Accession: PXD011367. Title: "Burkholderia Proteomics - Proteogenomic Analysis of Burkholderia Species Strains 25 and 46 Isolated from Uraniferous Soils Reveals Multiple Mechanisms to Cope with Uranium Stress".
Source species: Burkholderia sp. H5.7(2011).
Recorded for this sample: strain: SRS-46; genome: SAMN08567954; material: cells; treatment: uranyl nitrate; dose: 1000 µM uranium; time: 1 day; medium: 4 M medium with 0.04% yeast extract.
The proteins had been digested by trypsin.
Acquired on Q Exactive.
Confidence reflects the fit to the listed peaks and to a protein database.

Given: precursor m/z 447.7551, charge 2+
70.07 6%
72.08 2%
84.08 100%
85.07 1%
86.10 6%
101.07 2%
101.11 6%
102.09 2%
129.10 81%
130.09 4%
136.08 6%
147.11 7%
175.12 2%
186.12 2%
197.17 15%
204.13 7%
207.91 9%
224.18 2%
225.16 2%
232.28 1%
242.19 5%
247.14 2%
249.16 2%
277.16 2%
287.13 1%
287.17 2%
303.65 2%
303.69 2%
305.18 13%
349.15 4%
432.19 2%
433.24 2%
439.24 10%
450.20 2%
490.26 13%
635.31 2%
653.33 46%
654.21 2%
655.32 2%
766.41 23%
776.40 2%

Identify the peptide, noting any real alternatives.
KLYGQTGK (99%)

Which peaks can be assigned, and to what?
147.11  y1
204.13  y2
305.18  y3
433.24  y4
490.26  y5
653.33  y6
766.41  y7
242.19  b2
129.10  y1-H2O
130.09  y1-NH3
186.12  y2-H2O
287.17  y3-H2O
635.31  y6-H2O
224.18  b2-H2O
225.16  b2-NH3
101.11  a1
439.24  prec-NH3++
287.13  int(GQT)
349.15  int(YGQ)
450.20  int(YGQT)
84.08  Imm-K-NH3
86.10  Imm-L/I
101.07  Imm-Q
136.08  Imm-Y

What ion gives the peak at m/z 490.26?
At m/z 490.26: y5, corresponding to the last 5 residues (GQTGK), charge 1+.

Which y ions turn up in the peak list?
y1, y2, y3, y4, y5, y6 and y7.

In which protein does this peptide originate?
Citrate synthase (gltA, A0A0J5WIT1, Burkholderia cepacia), residues 37 to 44; the same sequence is also encoded elsewhere (other genes: 1).

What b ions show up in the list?
b2.